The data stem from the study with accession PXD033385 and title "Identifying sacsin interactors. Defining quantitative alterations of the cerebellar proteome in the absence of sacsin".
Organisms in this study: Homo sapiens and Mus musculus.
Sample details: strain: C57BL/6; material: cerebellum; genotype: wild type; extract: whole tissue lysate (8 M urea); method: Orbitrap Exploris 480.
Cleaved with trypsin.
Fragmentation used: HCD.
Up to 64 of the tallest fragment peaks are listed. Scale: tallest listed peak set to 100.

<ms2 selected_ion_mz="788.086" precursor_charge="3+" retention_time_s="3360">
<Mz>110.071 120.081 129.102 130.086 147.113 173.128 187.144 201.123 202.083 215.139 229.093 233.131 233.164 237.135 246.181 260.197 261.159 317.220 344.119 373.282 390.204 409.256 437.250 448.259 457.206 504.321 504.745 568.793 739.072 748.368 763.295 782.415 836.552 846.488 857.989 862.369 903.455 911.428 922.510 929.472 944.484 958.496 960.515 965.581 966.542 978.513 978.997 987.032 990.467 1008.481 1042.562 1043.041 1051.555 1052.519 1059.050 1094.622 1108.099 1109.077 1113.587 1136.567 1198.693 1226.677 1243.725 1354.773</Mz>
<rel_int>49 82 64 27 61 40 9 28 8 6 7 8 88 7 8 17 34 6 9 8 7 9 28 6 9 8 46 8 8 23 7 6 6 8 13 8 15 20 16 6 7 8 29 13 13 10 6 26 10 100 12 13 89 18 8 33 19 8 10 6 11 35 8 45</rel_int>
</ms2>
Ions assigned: 147.113 y1+, 246.181 y2+, 317.220 y3+, 448.259 y4+, 748.368 y7+, 911.428 y8+, 1008.481 y9+, 504.745 y9++, 1136.567 y10+, 568.793 y10++, 857.989 y15++, 922.510 y16++, 987.032 y17++, 1051.555 y18++, 1108.099 y19++, 261.159 b2+, 390.204 b3+, 903.455 b7+, 1113.587 b9+, 1226.677 b10+, 1354.773 b11+, 1059.050 b18++, 129.102 y1-H2O+, 130.086 y1-NH3+, 990.467 y9-H2O+, 978.513 y17-NH3++, 1043.041 y18-NH3++, 233.164 a2+, 782.415 prec-NH3+++, 120.081 immonium F
Sequences that fit: {"FLEEEVRPLLKPYGNEMAVK": "99%"}
Explained intensity: 66% | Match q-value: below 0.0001 | Protein match: Adenylosuccinate lyase (Adsl, P54822) | Location: 460-479 | Taxon: Mus musculus | Order taken from the database: V6-R7, P8-L9, G14-E16